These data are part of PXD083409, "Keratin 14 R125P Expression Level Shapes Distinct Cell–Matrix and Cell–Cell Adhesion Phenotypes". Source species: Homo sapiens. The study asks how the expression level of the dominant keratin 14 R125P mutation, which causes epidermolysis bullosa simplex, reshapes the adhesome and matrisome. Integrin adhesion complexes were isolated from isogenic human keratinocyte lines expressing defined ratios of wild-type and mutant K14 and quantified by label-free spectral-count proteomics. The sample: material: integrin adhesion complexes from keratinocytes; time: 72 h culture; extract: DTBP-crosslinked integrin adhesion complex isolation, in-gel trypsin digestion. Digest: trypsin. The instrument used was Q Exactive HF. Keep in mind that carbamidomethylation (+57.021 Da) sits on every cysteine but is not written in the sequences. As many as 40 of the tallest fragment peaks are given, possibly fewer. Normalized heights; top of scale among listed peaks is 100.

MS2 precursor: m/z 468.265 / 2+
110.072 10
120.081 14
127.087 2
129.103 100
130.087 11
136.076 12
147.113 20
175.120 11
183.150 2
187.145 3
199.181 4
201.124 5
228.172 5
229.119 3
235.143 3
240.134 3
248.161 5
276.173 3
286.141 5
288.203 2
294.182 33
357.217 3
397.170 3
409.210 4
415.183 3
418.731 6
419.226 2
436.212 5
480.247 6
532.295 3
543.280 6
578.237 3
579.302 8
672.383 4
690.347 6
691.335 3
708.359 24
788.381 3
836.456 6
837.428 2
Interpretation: VKEVADFK (confidence 99%)
Theoretical neutral mass: 934.5124 Da
Share of listed intensity explained: 73%
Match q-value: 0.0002
Neutral mass: 934.515 Da
Order taken from the database: none
Assignments:
  120.081 immonium F
  129.103 y1-H2O
  130.087 y1-NH3
  147.113 y1
  201.124 EV-CO internal
  228.172 b2
  229.119 EV internal
  276.173 y2-H2O
  286.141 VAD internal
  294.182 y2
  357.217 b3
  409.210 y3
  415.183 EVAD internal
  418.731 y7^2+
  480.247 y4
  690.347 y6-H2O
  691.335 y6-NH3
  708.359 y6
  836.456 y7